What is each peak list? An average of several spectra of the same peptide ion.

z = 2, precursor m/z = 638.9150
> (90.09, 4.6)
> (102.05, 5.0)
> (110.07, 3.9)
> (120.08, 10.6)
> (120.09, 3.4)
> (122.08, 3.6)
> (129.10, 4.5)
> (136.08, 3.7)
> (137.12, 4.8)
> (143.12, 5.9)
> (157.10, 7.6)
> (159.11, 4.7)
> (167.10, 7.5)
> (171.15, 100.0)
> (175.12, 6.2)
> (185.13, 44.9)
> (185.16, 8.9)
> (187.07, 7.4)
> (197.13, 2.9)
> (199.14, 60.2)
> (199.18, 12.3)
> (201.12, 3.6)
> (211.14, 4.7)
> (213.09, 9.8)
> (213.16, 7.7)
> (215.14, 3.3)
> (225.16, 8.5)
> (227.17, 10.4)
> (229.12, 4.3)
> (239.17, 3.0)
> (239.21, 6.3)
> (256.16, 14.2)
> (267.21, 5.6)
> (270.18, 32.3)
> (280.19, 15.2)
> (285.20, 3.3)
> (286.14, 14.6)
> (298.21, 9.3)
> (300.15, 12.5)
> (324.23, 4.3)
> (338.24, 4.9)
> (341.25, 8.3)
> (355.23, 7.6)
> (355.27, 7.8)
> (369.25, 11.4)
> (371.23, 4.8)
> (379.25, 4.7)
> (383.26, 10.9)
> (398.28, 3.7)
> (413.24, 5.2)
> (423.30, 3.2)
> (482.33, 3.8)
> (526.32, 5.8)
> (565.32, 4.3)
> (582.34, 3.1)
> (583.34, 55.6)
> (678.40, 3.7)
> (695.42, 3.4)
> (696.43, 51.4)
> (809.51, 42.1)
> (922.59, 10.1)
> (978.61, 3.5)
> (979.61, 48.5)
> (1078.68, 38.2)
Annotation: 185.13 (y1); 526.32 (y4); 583.34 (y5); 696.43 (y6); 809.51 (y7); 922.59 (y8); 1078.68 (y10); 199.14 (b2); 298.21 (b3); 355.23 (b4); 979.61 (b10); 171.15 (a2); 129.10 (VG-CO internal); 157.10 (VG internal); 185.16 (VI-CO internal); 187.07 (GE internal); 199.18 (LL-CO internal); 201.12 (EV-CO internal); 213.16 (VI internal); 227.17 (LL internal); 229.12 (EV internal); 256.16 (VVG internal); 270.18 (VGL internal); 286.14 (GEV internal); 300.15 (LGE internal); 369.25 (VVGL internal); 383.26 (VGLL internal); 413.24 (LLGE internal); 102.05 (imm(E))
Rank 1: VVVGLLLGEVIR(+10) [confident, 99%]
Formula: C53[13C]6H107N11[15N]4O15; Backbone bonds with an ion: 9 of 11; Source protein: Trigger factor (tig, P0A850); Protein positions: 345-356; Organism: Escherichia coli

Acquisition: Sample: Escherichia coli. Method used for fragmentation: HCD.